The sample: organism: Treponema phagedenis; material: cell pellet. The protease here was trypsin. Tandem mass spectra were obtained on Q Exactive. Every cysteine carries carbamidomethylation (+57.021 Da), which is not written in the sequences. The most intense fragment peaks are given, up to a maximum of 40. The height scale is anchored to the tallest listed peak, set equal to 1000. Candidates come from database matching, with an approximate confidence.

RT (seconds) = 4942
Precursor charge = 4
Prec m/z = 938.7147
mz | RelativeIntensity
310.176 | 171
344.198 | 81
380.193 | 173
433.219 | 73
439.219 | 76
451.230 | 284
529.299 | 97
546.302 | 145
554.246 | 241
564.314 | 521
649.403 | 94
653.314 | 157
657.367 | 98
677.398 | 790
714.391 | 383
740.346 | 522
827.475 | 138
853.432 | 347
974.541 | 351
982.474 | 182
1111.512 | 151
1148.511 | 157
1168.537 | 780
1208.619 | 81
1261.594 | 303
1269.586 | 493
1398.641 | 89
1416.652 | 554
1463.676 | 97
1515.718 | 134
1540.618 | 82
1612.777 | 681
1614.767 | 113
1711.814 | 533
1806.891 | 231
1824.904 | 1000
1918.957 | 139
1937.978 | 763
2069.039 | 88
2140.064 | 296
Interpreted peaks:
  310.176 y2 +YK
  439.219 y3 +E
  554.246 y4 +D
  653.314 y5 +V
  740.346 y6 +S
  853.432 y7 +L
  982.474 y8 +E
  1111.512 y9 +E
  1168.537 y10 +G
  1269.586 y11 +T
  1416.652 y12 +F
  1515.718 y13 +V
  1612.777 y14 +P
  380.193 b3 +EIH
  451.230 b4 +A
  564.314 b5 +L
  677.398 b6 +L
  1711.814 b15
  1824.904 b16 +L
  1937.978 b17 +L
  2069.039 b18 +M
  2140.064 b19 +A
  1398.641 y12-H2O
  433.219 b4-H2O
  546.302 b5-H2O
  1806.891 b16-H2O
  649.403 a6
  344.198 int PVF
Rank 1: EIHALLPDESKEYADLLMAPVFTGEELSVDEYK (prob. 99%)
Modifications: none
Precursor mass error: +1.9 ppm
Explained intensity: 83%
Backbone bonds with an ion: 21 of 32
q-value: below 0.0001
From protein: Lipoprotein (FUT82_06000, A0A0B7GR82)
Position in protein: 130-162
Stretches of unproven order: E1-H3, P7-D15, Y32-K33